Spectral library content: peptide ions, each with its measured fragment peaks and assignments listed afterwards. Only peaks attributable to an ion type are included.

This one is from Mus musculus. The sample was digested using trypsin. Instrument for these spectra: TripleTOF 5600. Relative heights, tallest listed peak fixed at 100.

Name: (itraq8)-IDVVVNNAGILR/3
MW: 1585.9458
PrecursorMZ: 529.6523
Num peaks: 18
158.095 8 y1-NH3
175.120 25 y1
186.087 5 internal NA
271.176 8 y2-NH3
288.202 10 y2
390.307 4 a1
418.292 31 b1
458.310 14 y4
533.322 100 b2
604.388 8 a3
632.385 43 b3
643.388 12 y6
731.457 22 b4
740.408 10 y7-NH3
757.431 28 y7
839.468 8 y8-NH3
856.499 14 y8
955.557 4 y9
Estimated probability: 99%